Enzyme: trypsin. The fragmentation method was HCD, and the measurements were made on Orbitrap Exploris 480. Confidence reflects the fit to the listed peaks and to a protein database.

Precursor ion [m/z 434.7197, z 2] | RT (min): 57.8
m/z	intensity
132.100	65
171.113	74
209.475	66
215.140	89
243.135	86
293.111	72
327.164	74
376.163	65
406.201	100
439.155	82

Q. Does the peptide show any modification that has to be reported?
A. Nope.

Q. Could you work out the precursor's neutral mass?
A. 867.425 Da, where the mass equals 2 times (m/z − 1.00728).

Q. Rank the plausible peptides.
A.
  LEYETTL (confidence 0.90)

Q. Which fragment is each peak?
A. 406.201 is b3, 215.140 is a2, 243.135 is b2, 293.111 is EY internal, 132.100 is y1

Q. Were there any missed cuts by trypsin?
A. Zero missed sites.

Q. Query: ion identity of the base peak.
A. m/z 406.201 corresponds to b3, i.e. the first 3 residues (LEY), charge 1+.

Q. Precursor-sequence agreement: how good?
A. We calculate m/z 434.7186, so the error is +2.6 ppm.